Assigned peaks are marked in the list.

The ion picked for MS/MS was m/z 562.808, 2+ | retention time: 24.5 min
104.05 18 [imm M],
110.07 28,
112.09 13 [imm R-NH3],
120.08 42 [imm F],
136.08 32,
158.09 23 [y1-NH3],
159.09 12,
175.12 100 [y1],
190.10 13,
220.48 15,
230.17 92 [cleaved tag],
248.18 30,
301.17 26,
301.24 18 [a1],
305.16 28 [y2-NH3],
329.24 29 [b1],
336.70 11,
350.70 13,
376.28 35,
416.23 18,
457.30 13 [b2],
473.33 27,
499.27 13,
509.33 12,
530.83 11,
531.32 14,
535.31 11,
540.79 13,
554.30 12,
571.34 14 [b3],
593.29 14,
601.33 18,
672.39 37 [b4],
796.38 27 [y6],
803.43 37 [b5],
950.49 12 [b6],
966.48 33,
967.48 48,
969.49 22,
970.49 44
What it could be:
1) (tmt)-VQNTMFR [0.99]
Elemental formula: C46[13C]4H82N13[15N]O13S
Explained intensity: 49%
Bond coverage: 6 of 6
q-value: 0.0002
Stretches of unproven order: none

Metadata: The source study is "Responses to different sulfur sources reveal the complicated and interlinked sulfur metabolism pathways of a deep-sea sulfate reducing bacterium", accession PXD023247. Sample from Oceanidesulfovibrio marinus. Recorded for this sample: run type: fraction series; strain: CS1; material: cells. enzyme=trypsin. Acquisition: HCD on Q Exactive Plus.